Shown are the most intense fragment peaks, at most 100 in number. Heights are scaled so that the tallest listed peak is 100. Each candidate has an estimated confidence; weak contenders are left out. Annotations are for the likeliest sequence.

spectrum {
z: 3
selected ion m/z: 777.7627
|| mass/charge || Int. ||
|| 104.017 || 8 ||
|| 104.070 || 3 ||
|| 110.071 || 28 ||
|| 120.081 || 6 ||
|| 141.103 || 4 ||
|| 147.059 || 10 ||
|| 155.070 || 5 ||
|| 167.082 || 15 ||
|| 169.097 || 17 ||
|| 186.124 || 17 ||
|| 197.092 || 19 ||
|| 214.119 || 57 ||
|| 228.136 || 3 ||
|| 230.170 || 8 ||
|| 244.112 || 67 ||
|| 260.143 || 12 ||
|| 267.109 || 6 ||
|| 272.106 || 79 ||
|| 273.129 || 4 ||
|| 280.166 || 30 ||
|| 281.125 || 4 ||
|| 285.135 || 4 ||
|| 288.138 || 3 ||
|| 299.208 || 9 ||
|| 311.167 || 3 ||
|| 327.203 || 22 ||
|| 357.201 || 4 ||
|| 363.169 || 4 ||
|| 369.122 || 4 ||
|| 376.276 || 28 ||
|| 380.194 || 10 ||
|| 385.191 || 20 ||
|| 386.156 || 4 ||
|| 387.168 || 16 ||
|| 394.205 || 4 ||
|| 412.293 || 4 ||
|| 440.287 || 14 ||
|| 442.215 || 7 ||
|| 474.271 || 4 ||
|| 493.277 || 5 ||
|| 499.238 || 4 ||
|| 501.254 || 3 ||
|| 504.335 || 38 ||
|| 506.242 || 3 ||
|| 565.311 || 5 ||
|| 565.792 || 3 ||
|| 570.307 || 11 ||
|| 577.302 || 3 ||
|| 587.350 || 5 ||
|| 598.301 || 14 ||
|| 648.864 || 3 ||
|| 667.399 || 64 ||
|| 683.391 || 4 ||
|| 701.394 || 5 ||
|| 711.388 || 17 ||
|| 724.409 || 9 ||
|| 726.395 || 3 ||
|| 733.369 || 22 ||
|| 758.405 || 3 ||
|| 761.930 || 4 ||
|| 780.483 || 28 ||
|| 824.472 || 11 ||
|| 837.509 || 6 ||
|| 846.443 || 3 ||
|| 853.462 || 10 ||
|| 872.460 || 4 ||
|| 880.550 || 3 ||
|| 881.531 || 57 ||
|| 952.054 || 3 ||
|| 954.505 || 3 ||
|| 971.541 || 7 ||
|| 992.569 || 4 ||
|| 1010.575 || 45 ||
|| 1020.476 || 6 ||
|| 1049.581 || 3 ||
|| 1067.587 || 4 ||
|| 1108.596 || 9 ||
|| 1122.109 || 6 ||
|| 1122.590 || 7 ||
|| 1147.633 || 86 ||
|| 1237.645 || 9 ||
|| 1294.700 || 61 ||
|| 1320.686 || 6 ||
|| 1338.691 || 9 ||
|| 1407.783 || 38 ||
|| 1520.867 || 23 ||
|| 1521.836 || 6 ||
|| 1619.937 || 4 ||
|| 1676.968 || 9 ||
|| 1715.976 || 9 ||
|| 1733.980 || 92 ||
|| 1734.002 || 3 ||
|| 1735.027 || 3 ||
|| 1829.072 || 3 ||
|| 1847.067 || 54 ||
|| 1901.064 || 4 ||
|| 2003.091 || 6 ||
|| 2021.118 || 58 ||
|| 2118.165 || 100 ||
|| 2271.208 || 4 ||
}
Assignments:
* 376.28 = y1 +K(tmt)
* 504.34 = y2 +Q
* 667.40 = y3 +Y
* 780.48 = y4 +L
* 881.53 = y5 +T
* 1010.58 = y6 +E
* 1147.63 = y7 +H
* 1294.70 = y8 +F
* 1407.78 = y9 +L
* 1520.87 = y10 +I
* 1619.94 = y11 +V
* 1676.97 = y12 +G
* 1733.98 = y13 +G
* 1847.07 = y14 +I
* 2021.12 = y15 +C(pam)
* 2118.17 = y16 +P
* 214.12 = b2 +VN
* 598.30 = b5 +PC(pam)I
* 992.57 = y6-H2O
* 565.31 = y7-H2O²⁺
* 1715.98 = y13-H2O
* 2003.09 = y15-H2O
* 197.09 = b2-NH3
* 186.12 = a2
* 570.31 = a5
* 228.14 = internal IGG
* 244.11 = internal PC(pam)-CO
* 260.14 = internal C(pam)I-CO
* 267.11 = internal HE
* 272.11 = internal PC(pam)
* 285.14 = internal FH
* 288.14 = internal C(pam)I
* 327.20 = internal IGGV
* 385.19 = internal PC(pam)I
* 442.22 = internal PC(pam)IG
* 499.24 = internal NPC(pam)I
* 110.07 = H immonium
* 120.08 = F immonium
* 230.17 = tag ion
Putative peptide: VNPC(pam)IGGVILFHETLYQK(tmt)
Reliability: 0.99
Formula: C105[13C]4H172N25[15N]O28S; Theoretical neutral mass: 2330.2660 Da; Precursor error: +0.1 ppm; Share of listed intensity explained: 75%; Neutral mass: 2330.266 Da; Order taken from the database: V1-N2

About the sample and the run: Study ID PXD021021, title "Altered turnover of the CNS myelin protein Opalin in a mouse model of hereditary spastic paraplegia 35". In terms of species, the sample is from Mus musculus. Recorded for this sample: material: brain myelin; mixed conditions: wild type and FA2H knockout at 6, 13 and 17 months. The protease here was trypsin. The data come from LTQ Orbitrap Velos. The peak lists were processed by MaxQuant, which moves fragments of known charge to their 1+ m/z.